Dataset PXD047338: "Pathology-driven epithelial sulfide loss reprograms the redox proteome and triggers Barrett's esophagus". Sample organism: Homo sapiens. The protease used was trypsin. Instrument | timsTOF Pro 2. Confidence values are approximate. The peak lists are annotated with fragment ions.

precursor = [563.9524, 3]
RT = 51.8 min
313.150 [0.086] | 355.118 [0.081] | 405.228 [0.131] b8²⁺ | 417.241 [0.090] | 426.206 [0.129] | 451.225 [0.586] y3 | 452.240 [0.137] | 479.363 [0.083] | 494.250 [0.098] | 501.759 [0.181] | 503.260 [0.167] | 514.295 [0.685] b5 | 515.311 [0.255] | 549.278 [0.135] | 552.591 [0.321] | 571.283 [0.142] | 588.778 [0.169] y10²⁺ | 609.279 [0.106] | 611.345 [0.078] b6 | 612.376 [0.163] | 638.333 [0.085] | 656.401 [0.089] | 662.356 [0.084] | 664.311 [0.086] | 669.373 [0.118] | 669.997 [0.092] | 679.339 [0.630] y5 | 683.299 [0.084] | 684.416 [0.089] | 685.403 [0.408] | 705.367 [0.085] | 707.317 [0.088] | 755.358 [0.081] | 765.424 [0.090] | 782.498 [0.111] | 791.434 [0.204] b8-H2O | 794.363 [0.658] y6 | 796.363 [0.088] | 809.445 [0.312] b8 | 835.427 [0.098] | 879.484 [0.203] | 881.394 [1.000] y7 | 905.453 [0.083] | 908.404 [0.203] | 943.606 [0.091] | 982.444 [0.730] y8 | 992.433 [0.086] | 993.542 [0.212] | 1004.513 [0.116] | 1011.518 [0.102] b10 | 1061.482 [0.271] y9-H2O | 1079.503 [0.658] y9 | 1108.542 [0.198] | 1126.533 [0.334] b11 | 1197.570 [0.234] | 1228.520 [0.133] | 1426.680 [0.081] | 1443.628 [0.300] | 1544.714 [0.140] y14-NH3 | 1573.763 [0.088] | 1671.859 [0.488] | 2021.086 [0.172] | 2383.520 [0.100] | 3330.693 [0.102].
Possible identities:
- KTVQGPPTSDDIFER, probability 0.99
Calculated mass: 1688.8370 Da; Precursor mass error: -0.9 ppm; Bonds covered: 8 of 14; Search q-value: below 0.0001; Protein: Ornithine aminotransferase, mitochondrial (OAT, P04181); Position in protein: 32-46; Species: Homo sapiens; Observed mass: 1688.835 Da